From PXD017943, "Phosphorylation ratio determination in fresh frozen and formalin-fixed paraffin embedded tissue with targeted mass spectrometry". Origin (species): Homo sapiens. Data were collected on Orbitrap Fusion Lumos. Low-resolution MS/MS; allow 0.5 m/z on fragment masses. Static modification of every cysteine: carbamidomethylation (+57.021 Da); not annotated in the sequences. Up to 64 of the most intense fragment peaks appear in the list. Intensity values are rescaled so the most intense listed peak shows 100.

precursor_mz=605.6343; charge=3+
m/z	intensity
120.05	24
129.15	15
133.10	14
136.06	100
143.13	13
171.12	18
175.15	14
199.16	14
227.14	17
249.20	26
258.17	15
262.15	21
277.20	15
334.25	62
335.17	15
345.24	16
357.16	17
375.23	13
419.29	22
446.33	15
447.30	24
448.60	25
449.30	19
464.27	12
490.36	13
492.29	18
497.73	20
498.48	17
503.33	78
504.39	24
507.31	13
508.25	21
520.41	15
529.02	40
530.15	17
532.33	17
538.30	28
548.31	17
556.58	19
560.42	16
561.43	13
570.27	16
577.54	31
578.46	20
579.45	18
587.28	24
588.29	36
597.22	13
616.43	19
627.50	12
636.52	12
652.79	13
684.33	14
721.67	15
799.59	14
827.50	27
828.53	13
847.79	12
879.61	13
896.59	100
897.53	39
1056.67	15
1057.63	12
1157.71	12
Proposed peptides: {"LGYILTCPS[Phospho]NLGTGLR": "99%"}
Molecular formula: C76H128N21O26PS; Mass error: +0.7 ppm; Bonds covered: 12 of 15; Precursor neutral mass: 1813.881 Da; Residues the ladder does not order: L1-G2, S9-N10, G14-L15
Labelled peaks: 136.06 -> imm(Y) | 143.13 -> a2+ | 171.12 -> b2+ | 175.15 -> y1+ | 334.25 -> b3+ | 345.24 -> y3+ | 419.29 -> a4+ | 446.33 -> y4+ | 447.30 -> b4+ | 449.30 -> y8++ | 497.73 -> y9++ | 503.33 -> y5+ | 504.39 -> y5+ isotope | 529.02 -> y10-H3PO4++ | 560.42 -> b5+ | 577.54 -> y10++ | 616.43 -> y6+ | 636.52 -> b12-H3PO4++